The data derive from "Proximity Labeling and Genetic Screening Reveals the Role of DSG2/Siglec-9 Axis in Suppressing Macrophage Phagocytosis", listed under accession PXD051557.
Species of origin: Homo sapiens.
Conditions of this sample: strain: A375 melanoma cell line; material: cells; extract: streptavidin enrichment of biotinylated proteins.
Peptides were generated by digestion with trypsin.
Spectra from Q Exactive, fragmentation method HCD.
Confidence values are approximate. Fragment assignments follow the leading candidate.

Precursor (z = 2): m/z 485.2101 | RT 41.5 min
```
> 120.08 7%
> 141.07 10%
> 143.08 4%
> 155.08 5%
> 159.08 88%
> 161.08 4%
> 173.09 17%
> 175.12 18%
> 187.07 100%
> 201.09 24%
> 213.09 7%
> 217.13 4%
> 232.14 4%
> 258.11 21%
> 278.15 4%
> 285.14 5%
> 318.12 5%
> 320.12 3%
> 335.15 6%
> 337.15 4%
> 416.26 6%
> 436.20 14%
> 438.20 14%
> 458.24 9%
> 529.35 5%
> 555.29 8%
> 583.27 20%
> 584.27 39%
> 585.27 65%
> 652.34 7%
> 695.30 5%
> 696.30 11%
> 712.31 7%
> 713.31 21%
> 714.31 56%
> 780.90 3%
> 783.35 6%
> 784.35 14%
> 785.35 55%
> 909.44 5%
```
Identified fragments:
120.08  imm. F
143.08  internal AA
159.08  a2
173.09  internal AE-CO
175.12  y1
187.07  b2
201.09  internal AE
258.11  b3
318.12  y2-NH3
335.15  y2
436.20  y3
583.27  y4
712.31  y5
783.35  y6
Suggested sequence: DAAEFTC[Carbamidomethyl]R 99%
Modifications: carbamidomethylation on C7 | Matched intensity: 47% | From protein: Sialic acid-binding Ig-like lectin 9 (SIGLEC9, Q9Y336) | Location: 314-321 | Species: Homo sapiens | Neutral mass: 968.406 Da